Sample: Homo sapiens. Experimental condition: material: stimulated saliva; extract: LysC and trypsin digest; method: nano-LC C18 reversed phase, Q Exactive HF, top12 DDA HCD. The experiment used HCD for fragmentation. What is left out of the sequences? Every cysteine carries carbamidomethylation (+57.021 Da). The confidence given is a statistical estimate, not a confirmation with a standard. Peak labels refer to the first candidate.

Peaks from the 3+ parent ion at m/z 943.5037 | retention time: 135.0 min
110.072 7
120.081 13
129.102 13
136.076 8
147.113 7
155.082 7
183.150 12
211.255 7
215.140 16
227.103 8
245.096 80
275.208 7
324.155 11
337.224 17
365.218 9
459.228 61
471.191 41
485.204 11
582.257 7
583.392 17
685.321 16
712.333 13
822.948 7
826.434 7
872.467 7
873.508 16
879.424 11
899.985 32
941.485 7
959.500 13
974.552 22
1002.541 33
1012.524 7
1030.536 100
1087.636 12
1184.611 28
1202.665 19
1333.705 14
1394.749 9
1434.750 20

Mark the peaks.
y1 at 147.113, y2 at 275.208, y8 at 873.508, y9 at 974.552, y10 at 1087.636, y11 at 1202.665, y12 at 1333.705, y13 at 1434.750, y15(2+) at 822.948, y17(2+) at 899.985, b5 at 583.392, b7 at 872.467, b8 at 959.500, b9 at 1030.536, b11 at 1184.611, b13 at 1394.749, y1-H2O at 129.102, b8-H2O at 941.485, b9-H2O at 1012.524, a9 at 1002.541, internal PG at 155.082, internal LT at 215.140, internal PGPI at 365.218

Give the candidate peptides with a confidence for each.
RLTLVCESAPGPITMDLTGDLEALKK (99%)

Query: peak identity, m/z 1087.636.
That peak, m/z 1087.636, is y10: the last 10 residues (LTGDLEALKK), charge 1+.

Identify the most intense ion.
The annotation at m/z 1030.536 is b9, which stands for the first 9 residues (RLTLVCESA), charge 1+.

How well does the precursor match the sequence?
Using the theoretical m/z of 943.5014, one obtains an error of +2.4 ppm.